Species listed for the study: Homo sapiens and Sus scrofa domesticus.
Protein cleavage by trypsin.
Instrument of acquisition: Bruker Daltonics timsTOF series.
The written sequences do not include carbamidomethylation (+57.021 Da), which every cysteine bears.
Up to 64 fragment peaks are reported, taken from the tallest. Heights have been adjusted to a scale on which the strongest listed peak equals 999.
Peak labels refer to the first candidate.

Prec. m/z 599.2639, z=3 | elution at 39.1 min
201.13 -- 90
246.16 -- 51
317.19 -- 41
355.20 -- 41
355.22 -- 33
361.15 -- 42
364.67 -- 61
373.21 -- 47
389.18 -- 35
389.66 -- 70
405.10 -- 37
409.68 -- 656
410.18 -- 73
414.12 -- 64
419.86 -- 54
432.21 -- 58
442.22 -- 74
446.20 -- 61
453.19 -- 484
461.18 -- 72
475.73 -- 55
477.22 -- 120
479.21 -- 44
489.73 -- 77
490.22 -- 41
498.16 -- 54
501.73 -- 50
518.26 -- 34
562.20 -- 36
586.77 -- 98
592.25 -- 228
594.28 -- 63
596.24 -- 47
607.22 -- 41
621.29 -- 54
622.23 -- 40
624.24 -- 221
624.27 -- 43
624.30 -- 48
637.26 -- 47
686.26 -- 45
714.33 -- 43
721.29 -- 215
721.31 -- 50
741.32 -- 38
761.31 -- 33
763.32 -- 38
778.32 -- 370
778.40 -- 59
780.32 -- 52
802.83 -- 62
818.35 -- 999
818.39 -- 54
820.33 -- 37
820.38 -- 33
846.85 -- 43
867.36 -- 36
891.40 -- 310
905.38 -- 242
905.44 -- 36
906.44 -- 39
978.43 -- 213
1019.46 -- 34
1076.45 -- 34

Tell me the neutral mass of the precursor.
Computed: 1794.770 Da. Method: (m/z − 1.00728) × 3.

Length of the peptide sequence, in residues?
Peptide length = 16 residues.

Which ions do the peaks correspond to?
246.16 = y2; 317.19 = y3; 477.22 = y4; 592.25 = y5; 818.35 = y7; 409.68 = y7²⁺; 905.38 = y8; 453.19 = y8²⁺; 586.77 = y11²⁺; 461.18 = b4; 624.24 = b5; 721.29 = b6; 361.15 = b6²⁺; 778.32 = b7; 389.66 = b7²⁺; 891.40 = b8; 446.20 = b8²⁺; 978.43 = b9; 489.73 = b9²⁺; 607.22 = b5-NH3; 802.83 = b15-NH3²⁺; 355.20 = int. PGIS; 405.10 = int. EDC

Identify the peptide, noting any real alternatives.
KN[Deamidated]CGYPGISPEDCAAR
Estimated confidence: near certain

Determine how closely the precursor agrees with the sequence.
Compared with the calculated m/z (599.2628), the error amounts to +1.9 ppm.

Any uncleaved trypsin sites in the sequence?
Cleavage did not occur after K1; the total is 1.

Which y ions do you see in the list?
y2, y3, y4, y5, y7, y8 and y11.